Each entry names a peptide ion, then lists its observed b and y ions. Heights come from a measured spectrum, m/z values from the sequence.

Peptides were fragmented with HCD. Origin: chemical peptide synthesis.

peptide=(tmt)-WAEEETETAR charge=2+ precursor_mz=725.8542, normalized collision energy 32
175.119 = 999 y1+, 246.156 = 110 y2+, 347.204 = 609 y3+, 416.250 = 579 b1+, 476.246 = 70 y4+, 487.287 = 340 b2+
577.294 = 440 y5+, 616.329 = 470 b3+, 706.337 = 290 y6+, 745.372 = 440 b4+, 835.379 = 430 y7+, 874.414 = 669 b5+
964.422 = 340 y8+, 975.462 = 320 b6+, 1035.459 = 959 y9+, 1104.505 = 559 b7+, 1205.552 = 280 b8+, 1276.589 = 320 b9+

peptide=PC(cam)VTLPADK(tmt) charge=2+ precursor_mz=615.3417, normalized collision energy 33
258.091 = 360 b2+, 330.200 = 20 y4++, 357.159 = 190 b3+, 376.276 = 240 y1+, 458.207 = 130 b4+, 491.303 = 40 y2+
562.340 = 40 y3+, 571.291 = 50 b5+, 659.393 = 999 y4+, 772.477 = 100 y5+, 873.524 = 130 y6+, 972.593 = 60 y7+

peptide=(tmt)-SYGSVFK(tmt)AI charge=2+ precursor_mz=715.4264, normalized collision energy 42
317.202 = 799 b1+, 480.266 = 310 b2+, 537.287 = 330 b3+, 560.397 = 380 y3+, 614.361 = 460 b7++, 624.319 = 999 b4+
649.879 = 100 b8++, 707.465 = 480 y4+, 723.387 = 709 b5+, 806.534 = 100 y5+, 870.456 = 400 b6+, 893.566 = 80 y6+
950.587 = 190 y7+, 1113.651 = 170 y8+

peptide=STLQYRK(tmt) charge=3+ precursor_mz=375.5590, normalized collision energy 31
189.087 = 60 b2+, 266.692 = 10 y2++, 348.224 = 110 y3++, 376.276 = 999 y1+, 412.253 = 290 y4++, 468.795 = 799 y5++
519.319 = 210 y6++

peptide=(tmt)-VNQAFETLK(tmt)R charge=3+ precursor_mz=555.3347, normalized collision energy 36
175.119 = 689 y1+, 266.692 = 50 y2++, 323.234 = 80 y3++, 329.239 = 380 b1+, 373.758 = 999 y4++, 438.279 = 50 y5++
443.282 = 250 b2+, 511.813 = 70 y6++, 532.377 = 60 y2+, 547.332 = 140 y7++, 571.340 = 679 b3+, 611.361 = 140 y8++
642.377 = 819 b4+, 645.461 = 50 y3+, 668.383 = 899 y9++, 745.443 = 869 b9++, 789.446 = 360 b5+, 875.551 = 120 y5+
918.488 = 500 b6+, 1019.536 = 160 b7+, 1022.620 = 190 y6+, 1093.657 = 150 y7+, 1132.620 = 70 b8+, 1221.715 = 40 y8+
1335.758 = 110 y9+

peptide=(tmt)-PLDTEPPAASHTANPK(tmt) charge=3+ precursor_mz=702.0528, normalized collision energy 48
327.223 = 20 b1+, 376.276 = 360 y1+, 440.307 = 160 b2+, 473.328 = 999 y2+, 555.334 = 779 b3+, 587.371 = 120 y3+
656.382 = 300 b4+, 658.409 = 110 y4+, 759.456 = 100 y5+, 785.424 = 789 b5+, 882.477 = 50 b6+, 896.515 = 10 y6+
1050.567 = 40 b8+, 1121.604 = 30 b9+, 1208.636 = 20 b10+

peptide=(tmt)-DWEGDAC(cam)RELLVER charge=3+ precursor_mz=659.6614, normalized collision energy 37
175.119 = 380 y1+, 304.162 = 50 y2+, 345.197 = 150 b1+, 403.230 = 60 y3+, 457.775 = 20 y7++, 516.314 = 80 y4+
531.276 = 70 b2+, 537.790 = 20 y8++, 573.308 = 679 y9++, 610.272 = 40 b8++, 630.822 = 10 y10++, 659.333 = 110 y11++
660.319 = 999 b3+, 674.793 = 80 b9++, 717.341 = 90 b4+, 723.854 = 20 y12++, 731.335 = 140 b10++, 758.441 = 130 y6+
787.877 = 210 b11++, 816.894 = 220 y13++, 832.367 = 470 b5+, 837.411 = 100 b12++, 901.933 = 180 b13++, 903.405 = 120 b6+
1063.435 = 20 b7+